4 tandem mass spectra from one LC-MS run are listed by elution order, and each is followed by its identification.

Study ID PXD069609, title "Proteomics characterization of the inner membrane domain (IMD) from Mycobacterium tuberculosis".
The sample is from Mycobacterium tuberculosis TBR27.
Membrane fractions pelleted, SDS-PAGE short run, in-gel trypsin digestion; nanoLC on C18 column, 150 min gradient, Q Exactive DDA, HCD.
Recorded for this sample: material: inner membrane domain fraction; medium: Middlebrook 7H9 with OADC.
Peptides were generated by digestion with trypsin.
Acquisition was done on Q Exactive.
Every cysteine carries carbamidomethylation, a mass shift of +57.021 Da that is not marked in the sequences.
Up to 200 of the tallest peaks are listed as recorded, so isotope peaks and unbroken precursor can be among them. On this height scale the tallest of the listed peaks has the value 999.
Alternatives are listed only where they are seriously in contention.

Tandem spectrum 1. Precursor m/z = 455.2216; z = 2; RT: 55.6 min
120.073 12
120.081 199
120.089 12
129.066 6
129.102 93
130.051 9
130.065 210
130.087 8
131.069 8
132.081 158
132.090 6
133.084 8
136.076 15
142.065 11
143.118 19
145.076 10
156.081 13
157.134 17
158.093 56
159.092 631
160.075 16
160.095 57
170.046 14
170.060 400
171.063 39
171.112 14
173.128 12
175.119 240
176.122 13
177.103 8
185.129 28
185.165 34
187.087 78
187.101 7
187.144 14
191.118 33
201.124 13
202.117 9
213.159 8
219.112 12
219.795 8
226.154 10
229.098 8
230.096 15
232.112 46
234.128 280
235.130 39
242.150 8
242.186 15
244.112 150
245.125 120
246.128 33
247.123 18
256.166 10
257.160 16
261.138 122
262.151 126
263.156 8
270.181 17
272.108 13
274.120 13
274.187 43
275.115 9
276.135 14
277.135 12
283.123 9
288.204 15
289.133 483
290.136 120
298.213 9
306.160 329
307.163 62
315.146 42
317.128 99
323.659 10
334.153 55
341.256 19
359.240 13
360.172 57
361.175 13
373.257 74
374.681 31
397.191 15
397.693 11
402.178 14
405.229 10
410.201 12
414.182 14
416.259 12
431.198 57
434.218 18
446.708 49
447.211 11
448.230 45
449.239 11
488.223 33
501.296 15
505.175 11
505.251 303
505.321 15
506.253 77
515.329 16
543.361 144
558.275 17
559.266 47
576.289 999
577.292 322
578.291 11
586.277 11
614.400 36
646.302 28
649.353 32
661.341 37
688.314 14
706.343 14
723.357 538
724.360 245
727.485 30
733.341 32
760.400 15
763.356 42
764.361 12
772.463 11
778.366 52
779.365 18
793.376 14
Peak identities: y1 +R 175.119, y2 +S 262.151, y3 +W 448.230, y4 +G 505.251, y5 +A 576.289, y6 +F 723.357, b2 +WF 334.153, y1-17 158.093, y2-17 245.125, y4-17 488.223, y5-18 558.275, y5-17 559.266, a2 306.160, parent-17^2+ 446.708, internal AG 129.066, internal FA-28 191.118, internal FA 219.112, internal GW 244.112, internal WS-28 246.128, internal WS 274.120, internal FAG 276.135, internal AGW 315.146, internal AGWS 402.178, imm. F 120.081, imm. W 159.092, imm. W iso1 160.095, y1 iso1 176.122, y2 iso1 263.156, a2 iso1 307.163, parent-17^2+ iso1 447.211, y3 iso1 449.239, y4 iso1 506.253, y5 iso1 577.292, y5 iso2 578.291, y6 iso1 724.360
Candidate sequences:
#1 WFAGWSR	99%

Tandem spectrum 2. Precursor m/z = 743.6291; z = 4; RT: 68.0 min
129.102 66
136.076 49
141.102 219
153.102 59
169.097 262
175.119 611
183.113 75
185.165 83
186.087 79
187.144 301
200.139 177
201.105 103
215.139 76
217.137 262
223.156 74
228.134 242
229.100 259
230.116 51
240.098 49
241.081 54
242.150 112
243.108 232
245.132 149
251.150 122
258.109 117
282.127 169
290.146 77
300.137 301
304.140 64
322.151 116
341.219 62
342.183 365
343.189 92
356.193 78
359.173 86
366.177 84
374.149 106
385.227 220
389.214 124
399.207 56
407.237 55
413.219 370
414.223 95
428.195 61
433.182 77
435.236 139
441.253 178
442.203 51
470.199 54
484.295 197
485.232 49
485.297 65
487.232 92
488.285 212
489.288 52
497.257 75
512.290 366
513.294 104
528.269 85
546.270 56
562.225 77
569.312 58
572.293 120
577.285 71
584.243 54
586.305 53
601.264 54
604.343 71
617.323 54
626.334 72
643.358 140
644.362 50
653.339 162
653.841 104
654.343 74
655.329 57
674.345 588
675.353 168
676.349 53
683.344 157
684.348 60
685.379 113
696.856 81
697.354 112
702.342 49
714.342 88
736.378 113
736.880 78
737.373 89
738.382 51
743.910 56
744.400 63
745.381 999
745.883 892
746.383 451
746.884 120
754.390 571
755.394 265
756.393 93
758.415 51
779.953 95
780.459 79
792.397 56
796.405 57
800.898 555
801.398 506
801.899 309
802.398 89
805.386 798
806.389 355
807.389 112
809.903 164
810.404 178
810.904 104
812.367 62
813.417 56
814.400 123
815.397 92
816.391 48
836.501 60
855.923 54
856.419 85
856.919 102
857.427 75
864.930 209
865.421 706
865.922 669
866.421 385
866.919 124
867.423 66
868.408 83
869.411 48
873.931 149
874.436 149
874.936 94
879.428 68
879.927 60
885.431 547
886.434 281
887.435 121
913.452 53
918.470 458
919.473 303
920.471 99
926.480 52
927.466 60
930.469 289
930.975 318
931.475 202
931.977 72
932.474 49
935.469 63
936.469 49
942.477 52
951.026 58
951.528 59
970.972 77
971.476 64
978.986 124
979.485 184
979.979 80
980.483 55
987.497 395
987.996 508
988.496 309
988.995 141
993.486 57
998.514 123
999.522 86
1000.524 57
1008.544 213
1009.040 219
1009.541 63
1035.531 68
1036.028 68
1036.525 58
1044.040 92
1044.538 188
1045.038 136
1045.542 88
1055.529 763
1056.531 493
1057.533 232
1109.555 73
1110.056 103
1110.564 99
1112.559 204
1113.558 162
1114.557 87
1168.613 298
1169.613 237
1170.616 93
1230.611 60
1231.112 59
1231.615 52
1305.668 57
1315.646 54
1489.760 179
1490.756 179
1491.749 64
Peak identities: y1 +R 175.119, y2 +D 290.146, y3 +V 389.214, y4 +V 488.285, y5 +E 617.323, y6 +G 674.345, y7 +M 805.386, y8 +I 918.470, y9 +H 1055.529, y9^2+ 528.269, y10 +L 1168.613, y11 +H 1305.668, y11^2+ 653.339, y12^2+ +S 696.856, y13 +P 1489.760, y13^2+ 745.381, y13^3+ 497.257, y14^2+ +E 809.903, y15^2+ +Q 873.931, y16^2+ +L 930.469, y17^2+ +N 987.497, y18^2+ +L 1044.040, y19^2+ +M 1109.555, y22^2+ +GGQ 1230.611, b2 +AP 169.097, b3 +M 300.137, b4 +L 413.219, b5 +V 512.290, b6 +G 569.312, b7 +G 626.334, b8 +Q 754.390, b9 +M 885.431, b10 +L 998.514, b11 +N 1112.559, y14-18^2+ 800.898, y15-18^2+ 864.930, y15-17^2+ 865.421, y17-17^2+ 978.986, y18-17^2+ 1035.531, b3-18 282.127, b8-18 736.378, b9-17 868.408, a2 141.102, a4 385.227, a5 484.295, a9 857.427, internal GQ 186.087, internal LN-28 200.139, internal PM-28 201.105, internal ML-28 217.137, internal HL-28 223.156, internal LN 228.134, internal PM 229.100, internal QE-28 230.116, internal QE-18 240.098, internal LQ 242.150, internal GGQ 243.108, internal ML 245.132, internal HL 251.150, internal QE 258.109, internal PSH-18 304.140, internal PSH 322.151, internal LNL 341.219, internal PML 342.183, internal NLQ 356.193, internal MLN 359.173, internal GGQM 374.149, internal PSHL 435.236, internal PMLV 441.253, internal NLQE 485.232, internal QMLN 487.232, internal PSHLH 572.293, internal PSHLHI 685.379, internal PML iso1 343.189, b4 iso1 414.223, a5 iso1 485.297, y4 iso1 489.288, b5 iso1 513.294, y11^2+ iso1 653.841, y11^2+ iso2 654.343, y6 iso1 675.353, y6 iso2 676.349, y12^2+ iso1 697.354, b8-18 iso1 737.373, b8-18 iso2 738.382, y13^2+ iso1 745.883, y13^2+ iso2 746.383, y13^2+ iso3 746.884, b8 iso1 755.394, b8 iso2 756.393, y14-18^2+ iso1 801.398, y14-18^2+ iso2 801.899, y14-18^2+ iso3 802.398, y7 iso1 806.389, y7 iso2 807.389, y14^2+ iso1 810.404, y14^2+ iso2 810.904, y15-17^2+ iso1 865.922, y15-17^2+ iso2 866.421, y15-17^2+ iso3 866.919, b9-17 iso1 869.411, y15^2+ iso1 874.436, y15^2+ iso2 874.936, b9 iso1 886.434, b9 iso2 887.435, y8 iso1 919.473, y8 iso2 920.471, y16^2+ iso1 930.975, y16^2+ iso2 931.475, y16^2+ iso3 931.977, y17-17^2+ iso1 979.485, y17-17^2+ iso2 979.979, y17-17^2+ iso3 980.483, y17^2+ iso1 987.996, y17^2+ iso2 988.496, y17^2+ iso3 988.995, b10 iso1 999.522, b10 iso2 1000.524, y18-17^2+ iso1 1036.028, y18-17^2+ iso2 1036.525, y18^2+ iso1 1044.538, y18^2+ iso2 1045.038, y18^2+ iso3 1045.542, y9 iso1 1056.531, y9 iso2 1057.533, y19^2+ iso1 1110.056, y19^2+ iso2 1110.564, b11 iso1 1113.558, b11 iso2 1114.557, y10 iso1 1169.613, y10 iso2 1170.616, y22^2+ iso1 1231.112, y22^2+ iso2 1231.615, y13 iso1 1490.756, y13 iso2 1491.749
Candidate sequences:
#1 APMLVGGQMLNLQEPSHLHIMGEVVDR	98%

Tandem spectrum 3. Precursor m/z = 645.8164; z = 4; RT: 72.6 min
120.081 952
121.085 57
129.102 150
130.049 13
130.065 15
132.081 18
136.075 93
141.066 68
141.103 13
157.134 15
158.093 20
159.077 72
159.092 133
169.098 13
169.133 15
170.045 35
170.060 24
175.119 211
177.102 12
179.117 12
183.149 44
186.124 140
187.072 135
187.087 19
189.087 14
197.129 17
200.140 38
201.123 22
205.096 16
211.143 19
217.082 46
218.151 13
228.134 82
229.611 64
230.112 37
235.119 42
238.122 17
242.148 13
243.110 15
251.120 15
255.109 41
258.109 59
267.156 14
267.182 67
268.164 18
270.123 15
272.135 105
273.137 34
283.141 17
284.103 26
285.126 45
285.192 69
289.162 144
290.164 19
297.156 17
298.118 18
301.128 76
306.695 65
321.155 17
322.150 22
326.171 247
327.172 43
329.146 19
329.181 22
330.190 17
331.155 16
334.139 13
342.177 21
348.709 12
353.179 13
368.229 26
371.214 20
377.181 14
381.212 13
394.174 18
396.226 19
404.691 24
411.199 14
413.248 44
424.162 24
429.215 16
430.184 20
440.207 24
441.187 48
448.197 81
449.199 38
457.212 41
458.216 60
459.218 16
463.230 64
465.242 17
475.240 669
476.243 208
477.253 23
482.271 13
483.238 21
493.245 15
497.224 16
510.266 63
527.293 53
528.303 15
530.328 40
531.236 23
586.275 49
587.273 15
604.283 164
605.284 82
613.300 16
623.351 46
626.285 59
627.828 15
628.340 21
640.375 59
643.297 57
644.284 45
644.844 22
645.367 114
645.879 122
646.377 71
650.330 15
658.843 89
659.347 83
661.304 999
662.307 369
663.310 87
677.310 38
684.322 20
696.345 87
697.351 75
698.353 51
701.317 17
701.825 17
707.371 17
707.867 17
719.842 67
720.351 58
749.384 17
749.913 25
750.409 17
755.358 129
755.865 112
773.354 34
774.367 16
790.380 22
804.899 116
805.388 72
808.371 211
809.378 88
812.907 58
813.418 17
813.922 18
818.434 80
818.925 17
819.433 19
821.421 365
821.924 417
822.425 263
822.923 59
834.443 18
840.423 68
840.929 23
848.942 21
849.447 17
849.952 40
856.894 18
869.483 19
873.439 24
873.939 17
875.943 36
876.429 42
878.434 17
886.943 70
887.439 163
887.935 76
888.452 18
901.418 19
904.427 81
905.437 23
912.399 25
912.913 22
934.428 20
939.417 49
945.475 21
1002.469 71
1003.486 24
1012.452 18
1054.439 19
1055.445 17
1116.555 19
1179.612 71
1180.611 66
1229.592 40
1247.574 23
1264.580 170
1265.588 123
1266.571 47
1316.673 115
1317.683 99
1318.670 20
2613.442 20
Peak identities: y1 +R 175.119, y2 +N 289.162, y3 +W 475.240, y3^2+ 238.122, y4 +E 604.283, y5 +G 661.304, y5^2+ 331.155, y6 +F 808.371, y6^2+ 404.691, y7 +M 939.417, y8 +D 1054.439, y10 +PL 1264.580, y11^2+ +H 701.317, b2 +GK 186.124, b3 +V 285.192, b4 +Q 413.248, b5 +N 527.293, b6 +L 640.375, b7^2+ +T 371.214, b8 +Q 869.483, b10 +FY 1179.612, b11 +H 1316.673, b11^2+ 658.843, b12^2+ +P 707.371, b14^2+ +LD 821.421, b15^2+ +M 886.943, y1-17 158.093, y2-17 272.135, y3-17 458.216, y3-17^2+ 229.611, y4-18 586.275, y5-18 643.297, y5-18^2+ 322.150, b2-17 169.098, b3-18 267.182, b3-17 268.164, b4-17 396.226, b5-17 510.266, b6-17 623.351, b11-17^2+ 650.330, b14-17^2+ 812.907, b15-17^2+ 878.434, internal GE-28 159.077, internal FG-28 177.102, internal PL-28 183.149, internal GE 187.072, internal VQ-28 200.140, internal FG 205.096, internal PL 211.143, internal VQ 228.134, internal TQ 230.112, internal HP 235.119, internal QN 243.110, internal YH-28 273.137, internal YH 301.128, internal PLD 326.171, internal NLT 329.181, internal FGE 334.139, internal VQN 342.177, internal TQF 377.181, internal FYH 448.197, internal PLDM 457.212, internal HPLD 463.230, imm. F 120.081, imm. Y 136.075, imm. W 159.092, imm. F iso1 121.085, y2 iso1 290.164, internal PLD iso1 327.172, internal FYH iso1 449.199, y3-17 iso1 459.218, y3 iso1 476.243, y3 iso2 477.253, b5 iso1 528.303, y4-18 iso1 587.273, y4 iso1 605.284, b11^2+ iso1 659.347, y5 iso1 662.307, y5 iso2 663.310, y11^2+ iso1 701.825, b12^2+ iso1 707.867, y6 iso1 809.378, b14-17^2+ iso1 813.418, b14-17^2+ iso2 813.922, b14^2+ iso1 821.924, b14^2+ iso2 822.425, b14^2+ iso3 822.923, y8 iso1 1055.445, b10 iso1 1180.611, y10 iso1 1265.588, y10 iso2 1266.571, b11 iso1 1317.683, b11 iso2 1318.670
Candidate sequences:
#1 GKVQNLTQFYHPLDMFGEWNR	99%

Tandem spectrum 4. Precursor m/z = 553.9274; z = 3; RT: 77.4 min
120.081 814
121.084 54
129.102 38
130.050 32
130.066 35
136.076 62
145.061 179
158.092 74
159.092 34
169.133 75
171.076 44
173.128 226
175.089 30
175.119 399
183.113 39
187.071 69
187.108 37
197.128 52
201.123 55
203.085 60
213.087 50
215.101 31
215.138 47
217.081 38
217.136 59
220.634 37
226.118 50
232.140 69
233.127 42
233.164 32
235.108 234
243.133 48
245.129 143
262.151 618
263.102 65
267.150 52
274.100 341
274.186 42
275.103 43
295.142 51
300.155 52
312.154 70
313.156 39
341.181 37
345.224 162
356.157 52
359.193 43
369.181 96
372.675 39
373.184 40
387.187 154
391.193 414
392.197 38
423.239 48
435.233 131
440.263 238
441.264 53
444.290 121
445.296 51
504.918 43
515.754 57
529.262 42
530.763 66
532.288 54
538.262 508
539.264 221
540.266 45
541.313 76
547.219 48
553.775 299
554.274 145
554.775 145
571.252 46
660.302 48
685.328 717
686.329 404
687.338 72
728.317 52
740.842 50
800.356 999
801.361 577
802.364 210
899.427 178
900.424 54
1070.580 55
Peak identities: y1 +R 175.119, y2 +S 262.151, y3 +E 391.193, y4 +F 538.262, y5 +F 685.328, y6 +D 800.356, y7 +V 899.427, b2 +SG 145.061, b3 +E 274.100, b4 +I 387.187, b7 +MAA 660.302, y1-17 158.092, y3-18 373.184, b4-18 369.181, b6-18 571.252, a4 359.193, internal TV-28 173.128, internal MA-28 175.089, internal TV-18 183.113, internal GE 187.071, internal VD-28 187.108, internal TV 201.123, internal MA 203.085, internal VD 215.101, internal EI-28 215.138, internal ES 217.081, internal IM-28 217.136, internal DF-28 235.108, internal EI 243.133, internal IM 245.129, internal DF 263.102, internal FF-28 267.150, internal FF 295.142, internal GEI 300.155, imm. F 120.081, imm. F iso1 121.084, b3 iso1 275.103, y3 iso1 392.197, y4 iso1 539.264, y4 iso2 540.266, y5 iso1 686.329, y5 iso2 687.338, y6 iso1 801.361, y6 iso2 802.364, y7 iso1 900.424
Candidate sequences:
#1 SGEIMAATVDFFESR	99%